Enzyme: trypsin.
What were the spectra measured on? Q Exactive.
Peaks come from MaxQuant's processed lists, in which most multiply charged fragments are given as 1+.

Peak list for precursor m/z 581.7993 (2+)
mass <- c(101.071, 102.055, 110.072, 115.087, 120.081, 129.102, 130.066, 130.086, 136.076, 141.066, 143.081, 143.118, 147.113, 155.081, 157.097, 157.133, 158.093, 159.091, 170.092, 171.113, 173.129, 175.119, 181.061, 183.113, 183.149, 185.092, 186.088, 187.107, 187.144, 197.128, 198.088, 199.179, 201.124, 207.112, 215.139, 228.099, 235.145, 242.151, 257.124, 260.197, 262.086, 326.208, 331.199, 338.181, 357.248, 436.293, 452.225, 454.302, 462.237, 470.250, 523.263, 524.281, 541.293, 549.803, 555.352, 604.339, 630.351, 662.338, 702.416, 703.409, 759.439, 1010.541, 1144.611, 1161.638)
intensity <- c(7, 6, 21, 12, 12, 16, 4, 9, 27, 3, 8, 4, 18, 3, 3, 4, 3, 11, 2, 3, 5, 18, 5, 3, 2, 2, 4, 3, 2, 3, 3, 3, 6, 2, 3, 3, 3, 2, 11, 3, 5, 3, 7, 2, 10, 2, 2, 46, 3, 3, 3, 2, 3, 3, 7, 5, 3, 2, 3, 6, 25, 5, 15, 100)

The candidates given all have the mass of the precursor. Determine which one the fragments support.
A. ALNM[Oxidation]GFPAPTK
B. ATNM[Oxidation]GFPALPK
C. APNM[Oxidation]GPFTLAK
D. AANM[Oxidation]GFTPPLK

(D)
b and y ion matches: 1 for A, 2 for B, 1 for C and 9 for D.

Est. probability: 99%
Assignments: 115.087: a2 | 120.081: imm(F) | 129.102: y1-H2O | 130.086: y1-NH3 | 143.081: b2 | 147.113: y1 | 257.124: b3 | 260.197: y2 | 357.248: y3 | 436.293: y4-H2O | 454.302: y4 | 549.803: p-CH4SO^2+ | 555.352: y5 | 702.416: y6 | 759.439: y7